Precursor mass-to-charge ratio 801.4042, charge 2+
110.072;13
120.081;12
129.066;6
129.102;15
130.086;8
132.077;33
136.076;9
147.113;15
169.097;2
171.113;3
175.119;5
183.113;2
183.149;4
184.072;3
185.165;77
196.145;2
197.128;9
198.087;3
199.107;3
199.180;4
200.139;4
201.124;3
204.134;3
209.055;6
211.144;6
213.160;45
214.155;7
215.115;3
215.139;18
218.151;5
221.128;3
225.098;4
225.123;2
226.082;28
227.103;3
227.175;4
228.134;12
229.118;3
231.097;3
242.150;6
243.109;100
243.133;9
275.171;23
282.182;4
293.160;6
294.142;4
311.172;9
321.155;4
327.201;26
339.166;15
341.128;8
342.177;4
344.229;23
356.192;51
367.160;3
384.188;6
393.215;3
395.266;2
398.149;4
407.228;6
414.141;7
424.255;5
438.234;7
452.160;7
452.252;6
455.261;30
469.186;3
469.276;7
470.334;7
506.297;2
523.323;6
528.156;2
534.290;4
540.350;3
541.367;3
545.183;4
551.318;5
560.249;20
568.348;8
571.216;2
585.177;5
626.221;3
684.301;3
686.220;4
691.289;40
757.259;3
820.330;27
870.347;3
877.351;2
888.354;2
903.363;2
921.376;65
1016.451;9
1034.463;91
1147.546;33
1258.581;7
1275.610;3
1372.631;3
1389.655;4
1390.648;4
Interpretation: VINQILTEMD(-18.01)GMGAK (confidence 85%); alternatively something unlisted (confidence 15%)
Mods: dehydration on D10 | Theoretical neutral mass: 1600.7953 Da | Precursor error: -0.9 ppm | Backbone bonds with an ion: 11 of 14 | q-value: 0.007
Assignments:
- 129.066: internal-GA
- 129.102: y1-H2O
- 130.086: y1-NH3
- 147.113: y1
- 185.165: a2
- 197.128: internal-LT-H2O
- 199.180: internal-IL-CO
- 200.139: y2-H2O
- 201.124: y2-NH3
- 213.160: b2
- 214.155: internal-QI-CO
- 215.115: internal-NQ-CO
- 215.139: internal-LT
- 218.151: y2
- 227.175: internal-IL
- 228.134: internal-IN
- 231.097: internal-TE
- 242.150: internal-QI
- 243.109: internal-NQ
- 275.171: y3
- 327.201: b3
- 356.192: internal-INQ
- 438.234: b4-NH3
- 455.261: b4
- 469.276: internal-INQI
- 540.350: a5
- 551.318: b5-NH3
- 560.249: y6
- 568.348: b5
- 691.289: y7
- 820.330: y8
- 903.363: y9-H2O
- 921.376: y9
- 1016.451: y10-H2O
- 1034.463: y10
- 1147.546: y11
- 1258.581: y12-NH3
- 1275.610: y12
- 1372.631: y13-NH3
- 1389.655: y13
- 1390.648: y13 isotope

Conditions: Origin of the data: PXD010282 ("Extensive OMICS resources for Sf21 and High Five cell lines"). Species in the dataset: Spodoptera frugiperda and Trichoplusia ni. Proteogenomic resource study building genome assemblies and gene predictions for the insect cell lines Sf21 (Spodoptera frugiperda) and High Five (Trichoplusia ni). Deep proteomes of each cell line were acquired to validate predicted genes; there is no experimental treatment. Recorded for this sample: strain: Sf21; material: cells; extract: tryptic peptides, high pH reversed-phase prefractionated; method: MaxQuant Andromeda peak list, HCD FTMS. Digestion enzyme: trypsin. Peaks come from MaxQuant's processed lists, in which most multiply charged fragments are given as 1+.